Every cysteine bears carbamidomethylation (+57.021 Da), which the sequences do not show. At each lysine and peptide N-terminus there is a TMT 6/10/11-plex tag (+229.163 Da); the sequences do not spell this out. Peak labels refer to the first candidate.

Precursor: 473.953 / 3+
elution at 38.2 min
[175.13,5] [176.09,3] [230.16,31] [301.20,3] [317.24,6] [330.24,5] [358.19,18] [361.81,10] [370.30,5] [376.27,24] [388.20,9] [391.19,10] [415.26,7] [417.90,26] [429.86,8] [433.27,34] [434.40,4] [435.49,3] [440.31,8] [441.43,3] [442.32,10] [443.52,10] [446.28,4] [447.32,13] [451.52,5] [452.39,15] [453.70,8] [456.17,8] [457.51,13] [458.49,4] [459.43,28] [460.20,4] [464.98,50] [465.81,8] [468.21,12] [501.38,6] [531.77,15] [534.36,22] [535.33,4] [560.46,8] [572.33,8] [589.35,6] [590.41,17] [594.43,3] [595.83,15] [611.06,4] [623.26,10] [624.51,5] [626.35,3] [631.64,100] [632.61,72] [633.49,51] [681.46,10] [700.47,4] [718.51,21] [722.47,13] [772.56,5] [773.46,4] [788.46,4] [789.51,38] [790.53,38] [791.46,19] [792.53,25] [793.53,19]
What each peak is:
- 376.27: y(1)+
- 433.27: y(2)+
- 534.36: y(3)+
- 681.46: y(4)+
- 560.46: y(8)++
- 301.20: b(1)+
- 370.30: b(5)++
- 358.19: y(1)-H2O+
- 415.26: y(2)-H2O+
- 440.31: b(2)-NH3+
- 468.21: precursor-H2O+++
- 434.40: y(2)+ iso1
- 535.33: y(3)+ iso1
Proposed sequence: ARPGQFTGK
Confidence: 99%
Lower-ranked matches: none found
PTMs: only the fixed ones
Formula: C58[13C]8H108N16[15N]2O16
Monoisotopic mass: 1418.8400 Da
Share of listed intensity explained: 16%
Protein: Retinal guanylyl cyclase 1 (Gucy2e, P52785)
Organism: Mus musculus
Observed mass: 1418.837 Da
Order not fixed by the main ion series: R2-Q5

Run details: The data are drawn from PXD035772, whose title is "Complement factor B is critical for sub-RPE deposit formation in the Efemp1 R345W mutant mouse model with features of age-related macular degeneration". Sampled organism(s): Mus musculus. The protease used was trypsin. Mass spectrometer Orbitrap Fusion Lumos, fragmentation CID. MS2 resolution: low (0.5 m/z tolerance).